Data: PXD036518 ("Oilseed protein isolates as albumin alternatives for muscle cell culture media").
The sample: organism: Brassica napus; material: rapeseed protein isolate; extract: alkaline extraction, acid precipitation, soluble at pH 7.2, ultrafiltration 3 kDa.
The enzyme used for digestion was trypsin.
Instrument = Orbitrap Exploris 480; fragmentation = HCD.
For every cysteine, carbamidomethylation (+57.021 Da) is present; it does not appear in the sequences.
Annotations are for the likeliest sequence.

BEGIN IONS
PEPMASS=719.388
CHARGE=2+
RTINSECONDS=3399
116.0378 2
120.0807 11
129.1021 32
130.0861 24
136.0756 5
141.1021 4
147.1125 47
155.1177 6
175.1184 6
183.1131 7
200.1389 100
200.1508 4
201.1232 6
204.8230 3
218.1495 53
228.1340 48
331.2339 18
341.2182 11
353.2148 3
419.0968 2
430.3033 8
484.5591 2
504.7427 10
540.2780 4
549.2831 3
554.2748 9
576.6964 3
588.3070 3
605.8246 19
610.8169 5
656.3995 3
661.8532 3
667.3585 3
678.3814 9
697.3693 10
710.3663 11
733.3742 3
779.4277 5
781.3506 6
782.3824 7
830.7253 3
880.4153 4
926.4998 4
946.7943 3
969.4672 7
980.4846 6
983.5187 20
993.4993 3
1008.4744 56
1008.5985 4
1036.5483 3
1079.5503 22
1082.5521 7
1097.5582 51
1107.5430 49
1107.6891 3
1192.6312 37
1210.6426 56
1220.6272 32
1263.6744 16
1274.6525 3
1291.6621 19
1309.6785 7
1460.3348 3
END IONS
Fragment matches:
mz,ion
120.0807,imm. F
129.1021,y1-H2O
130.0861,y1-NH3
147.1125,y1
200.1389,a2
201.1232,y2-NH3
218.1495,y2
228.1340,b2
331.2339,y3
341.2182,b3
430.3033,y4
540.2780,y10-H2O++
549.2831,y10++
605.8246,y11++
678.3814,y6
779.4277,y7
926.4998,y8
980.4846,a9
983.5187,y9
1008.4744,b9
1079.5503,y10-H2O
1097.5582,y10
1107.5430,b10
1192.6312,y11-H2O
1210.6426,y11
1220.6272,b11
1263.6744,a12
1291.6621,b12
What it could be:
  NILNGFTPEVLAK with a sodium ion in place of a proton (+21.982 Da); the site is not settled (90%)